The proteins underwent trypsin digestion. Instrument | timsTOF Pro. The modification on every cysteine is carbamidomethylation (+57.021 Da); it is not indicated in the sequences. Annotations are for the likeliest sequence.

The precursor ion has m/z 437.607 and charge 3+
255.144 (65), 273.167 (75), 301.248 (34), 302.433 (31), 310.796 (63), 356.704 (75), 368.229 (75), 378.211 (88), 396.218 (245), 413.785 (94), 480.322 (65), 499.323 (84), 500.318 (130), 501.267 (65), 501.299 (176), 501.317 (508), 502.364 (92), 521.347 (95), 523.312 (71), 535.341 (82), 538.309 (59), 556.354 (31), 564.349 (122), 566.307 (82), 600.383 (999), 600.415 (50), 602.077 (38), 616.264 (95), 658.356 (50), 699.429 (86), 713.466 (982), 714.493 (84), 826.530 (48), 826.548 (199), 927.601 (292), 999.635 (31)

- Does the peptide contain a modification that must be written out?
  Nope.

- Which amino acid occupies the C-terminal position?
  R (arginine).

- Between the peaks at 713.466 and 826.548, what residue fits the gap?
  Measured gap 113.082 versus residue mass 113.084: a match to leucine or isoleucine (L/I).

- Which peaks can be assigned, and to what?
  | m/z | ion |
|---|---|
| 501.317 | y4 |
| 600.383 | y5 +V |
| 713.466 | y6 +L |
| 826.548 | y7 +L |
| 413.785 | y7 2+ |
| 927.601 | y8 +T |
| 535.341 | y10 2+ +AA |
| 255.144 | y2-NH3 |

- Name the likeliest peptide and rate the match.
  AIGAATLLVTKPR
Confidence in the match: confident